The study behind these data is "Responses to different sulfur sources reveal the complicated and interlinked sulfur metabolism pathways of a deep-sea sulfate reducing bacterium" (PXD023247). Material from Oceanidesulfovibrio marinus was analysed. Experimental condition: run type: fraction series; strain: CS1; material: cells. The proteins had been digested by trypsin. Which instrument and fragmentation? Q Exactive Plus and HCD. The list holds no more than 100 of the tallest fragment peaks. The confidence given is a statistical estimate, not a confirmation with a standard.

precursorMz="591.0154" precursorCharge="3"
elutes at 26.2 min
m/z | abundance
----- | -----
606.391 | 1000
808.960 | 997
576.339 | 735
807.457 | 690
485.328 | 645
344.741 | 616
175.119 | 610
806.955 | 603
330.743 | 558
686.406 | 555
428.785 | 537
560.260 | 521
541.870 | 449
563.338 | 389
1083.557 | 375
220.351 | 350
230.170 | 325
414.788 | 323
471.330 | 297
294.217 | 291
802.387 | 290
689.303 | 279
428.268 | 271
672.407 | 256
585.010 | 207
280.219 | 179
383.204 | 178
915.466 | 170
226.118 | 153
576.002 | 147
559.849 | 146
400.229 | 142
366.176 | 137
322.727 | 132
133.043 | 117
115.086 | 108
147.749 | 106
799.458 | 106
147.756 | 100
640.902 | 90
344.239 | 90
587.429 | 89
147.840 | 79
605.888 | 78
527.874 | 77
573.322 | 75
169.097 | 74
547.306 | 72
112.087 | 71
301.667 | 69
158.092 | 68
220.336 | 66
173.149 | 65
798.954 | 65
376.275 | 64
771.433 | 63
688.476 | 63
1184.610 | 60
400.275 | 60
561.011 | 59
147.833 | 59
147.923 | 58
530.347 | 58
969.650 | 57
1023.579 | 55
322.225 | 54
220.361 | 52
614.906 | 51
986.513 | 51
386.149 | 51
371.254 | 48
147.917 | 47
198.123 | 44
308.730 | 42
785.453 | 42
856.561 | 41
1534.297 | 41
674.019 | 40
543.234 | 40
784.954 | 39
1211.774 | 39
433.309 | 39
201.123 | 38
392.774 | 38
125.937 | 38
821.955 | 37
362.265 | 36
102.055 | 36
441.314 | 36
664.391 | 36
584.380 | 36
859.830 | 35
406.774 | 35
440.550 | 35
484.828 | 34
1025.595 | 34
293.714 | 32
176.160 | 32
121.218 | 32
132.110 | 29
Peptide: (+229.16)-K(+229.16)TPALLEC(+57.02)PQR 99%
Modifications: a TMT 6/10/11-plex tag on the N-terminus, a TMT 6/10/11-plex tag on K1 and carbamidomethylation on C8 | Calculated mass: 1770.0228 Da | Explained intensity: 48% | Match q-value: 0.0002 | Protein's organism: Oceanidesulfovibrio marinus | Order not shown by the fragments: P9-Q10
Peak annotations:
m/z 102.055: imm(E)
m/z 112.087: imm(R-NH3)
m/z 133.043: imm(C(cam))
m/z 158.092: y1-NH3
m/z 169.097: int PA
m/z 175.119: y1
m/z 198.123: int PQ-CO
m/z 226.118: int PQ
m/z 230.170: intact tag
m/z 294.217: b1++
m/z 344.741: b2++
m/z 383.204: y3-NH3
m/z 386.149: int C(+57.02)PQ
m/z 400.229: y3
m/z 428.785: b4++
m/z 485.328: b5++
m/z 541.870: b6++
m/z 543.234: y4-NH3
m/z 560.260: y4
m/z 585.010: p-H2O+++
m/z 587.429: b1
m/z 606.391: b7++
m/z 686.406: b8++
m/z 688.476: b2
m/z 689.303: y5
m/z 802.387: y6
m/z 856.561: b4
m/z 915.466: y7
m/z 969.650: b5
m/z 986.513: y8
m/z 1083.557: y9
m/z 1184.610: y10
m/z 1211.774: b7